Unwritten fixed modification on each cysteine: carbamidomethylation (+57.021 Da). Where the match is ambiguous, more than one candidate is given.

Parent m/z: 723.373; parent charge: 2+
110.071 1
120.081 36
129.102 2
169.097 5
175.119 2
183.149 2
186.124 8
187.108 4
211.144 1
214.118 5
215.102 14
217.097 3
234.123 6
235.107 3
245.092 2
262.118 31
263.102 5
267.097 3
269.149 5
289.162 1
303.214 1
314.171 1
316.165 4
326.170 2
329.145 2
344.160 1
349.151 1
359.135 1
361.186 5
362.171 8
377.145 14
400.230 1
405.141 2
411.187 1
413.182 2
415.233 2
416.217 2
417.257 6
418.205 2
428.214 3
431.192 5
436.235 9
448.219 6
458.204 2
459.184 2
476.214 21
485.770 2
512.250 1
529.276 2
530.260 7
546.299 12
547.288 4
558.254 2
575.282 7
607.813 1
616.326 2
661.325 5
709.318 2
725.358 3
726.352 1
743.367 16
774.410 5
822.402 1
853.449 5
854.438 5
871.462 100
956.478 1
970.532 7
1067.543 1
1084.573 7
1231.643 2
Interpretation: VDFNVPLDENRK
Posterior probability: 0.99
Mods: none | Molecular formula: C63H100N18O21 | Calculated monoisotopic mass: 1444.7310 Da | Share of listed intensity explained: 82% | Backbone bonds with an ion: 9 of 11 | Protein match: Phosphoglycerate kinase (pgk, A3DBQ0) | Taxon: Acetivibrio thermocellus | Measured neutral mass: 1444.731 Da | Residues the ladder does not order: V1-D2, R11-K12
Assigned peaks: 303.214: y2; 417.257: y3; 546.299: y4; 661.325: y5; 774.410: y6; 871.462: y7; 436.235: y7++; 970.532: y8; 485.770: y8++; 1084.573: y9; 1231.643: y10; 616.326: y10++; 215.102: b2; 362.171: b3; 476.214: b4; 575.282: b5; 129.102: y1-H2O; 400.230: y3-NH3; 529.276: y4-NH3; 853.449: y7-H2O; 854.438: y7-NH3; 1067.543: y9-NH3; 607.813: y10-NH3++; 344.160: b3-H2O; 458.204: b4-H2O; 459.184: b4-NH3; 558.254: b5-NH3; 187.108: a2; 448.219: a4; 547.288: a5; 183.149: int PL-CO; 186.124: int NV-CO; 211.144: int PL; 214.118: int NV; 234.123: int FN-CO; 235.107: int DF-CO; 262.118: int FN; 263.102: int DF; 326.170: int PLD; 361.186: int FNV; 377.145: int DFN; 725.358: int PLDENR; 120.081: immonium F

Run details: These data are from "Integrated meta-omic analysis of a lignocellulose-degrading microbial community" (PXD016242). Sample details: organism: SEM1b microbial consortium (Ruminiclostridium thermocellum, Coprothermobacter proteolyticus, Methanothermobacter thermautotrophicus and others); material: cells from culture; medium: spruce cellulose medium; time: 13 h. Peptides were produced with trypsin as the protease. Fragmentation by HCD; spectra measured on Q Exactive.